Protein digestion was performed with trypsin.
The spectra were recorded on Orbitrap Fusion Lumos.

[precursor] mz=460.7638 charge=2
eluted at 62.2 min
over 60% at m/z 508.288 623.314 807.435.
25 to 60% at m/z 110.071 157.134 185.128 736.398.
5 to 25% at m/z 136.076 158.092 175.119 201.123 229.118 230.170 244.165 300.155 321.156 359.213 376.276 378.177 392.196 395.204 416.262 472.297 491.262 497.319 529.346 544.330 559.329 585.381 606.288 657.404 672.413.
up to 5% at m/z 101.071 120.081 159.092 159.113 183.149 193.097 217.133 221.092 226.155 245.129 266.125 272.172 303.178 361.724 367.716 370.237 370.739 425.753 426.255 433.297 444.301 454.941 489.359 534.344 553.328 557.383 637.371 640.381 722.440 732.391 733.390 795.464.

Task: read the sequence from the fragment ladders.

The precursor at m/z 460.7638, charge 2+, has a neutral mass of 919.513 Da.

y series (read from the C-terminus; start 19.018, water plus a proton):
y1 175.119: +156.101 = R
y3 395.204: +220.085 = a mass that would fit G + Y
y4 508.288: +113.084 = L/I
y5 623.314: +115.026 = D
y6 736.398: +113.084 = L/I
y7 807.435: +71.037 = A
How far from the last y ion to MH+? 113.09 = L/I

From these steps alone: LALDL[220.085 Da]R. Mass does not tell L from I, so L stands for either.

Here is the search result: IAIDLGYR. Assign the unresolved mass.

The gap of 220.085 is GY, calculated 220.085.
Total: 919.513 Da calculated, 919.513 Da from the precursor.

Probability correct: 99%
Explained peaks: 508.288 is y4, 807.435 is y7, 623.314 is y5, 736.398 is y6, 157.134 is a2, 185.128 is b2, 175.119 is y1, 395.204 is y3, 378.177 is y3-NH3, 321.156 is y2-NH3, 491.262 is y4-NH3, 300.155 is internal-AID, 158.092 is y1-NH3, 229.118 is internal-ID, 136.076 is immonium Y, 201.123 is internal-ID-CO, 606.288 is y5-NH3, 193.097 is internal-GY-CO, 221.092 is internal-GY